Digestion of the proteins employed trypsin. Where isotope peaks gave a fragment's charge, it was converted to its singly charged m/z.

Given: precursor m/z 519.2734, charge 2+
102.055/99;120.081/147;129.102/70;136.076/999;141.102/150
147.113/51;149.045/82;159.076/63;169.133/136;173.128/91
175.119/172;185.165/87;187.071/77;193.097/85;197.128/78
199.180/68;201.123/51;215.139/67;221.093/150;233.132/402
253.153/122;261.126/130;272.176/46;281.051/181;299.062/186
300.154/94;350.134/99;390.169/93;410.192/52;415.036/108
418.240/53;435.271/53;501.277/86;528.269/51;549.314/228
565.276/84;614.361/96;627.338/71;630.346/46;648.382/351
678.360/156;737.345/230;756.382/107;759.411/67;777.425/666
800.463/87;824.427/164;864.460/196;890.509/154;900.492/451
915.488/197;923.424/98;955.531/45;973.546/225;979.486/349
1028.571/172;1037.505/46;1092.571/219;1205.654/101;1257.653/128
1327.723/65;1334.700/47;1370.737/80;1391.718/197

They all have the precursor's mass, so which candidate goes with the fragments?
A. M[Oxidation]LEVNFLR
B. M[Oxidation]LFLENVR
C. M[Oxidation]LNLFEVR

Answer: A
Match counts for b and y ions: 8 for A, 5 for B and 4 for C.

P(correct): 0.90
Labelled peaks: 102.055 [Imm-E], 120.081 [Imm-F], 175.119 [y1+], 197.128 [b2-CH4SO+], 233.132 [a2+], 261.126 [b2+], 390.169 [b3+], 418.240 [y3-NH3+], 435.271 [y3+], 549.314 [y4+], 648.382 [y5+], 759.411 [y6-H2O+], 777.425 [y6+], 890.509 [y7+]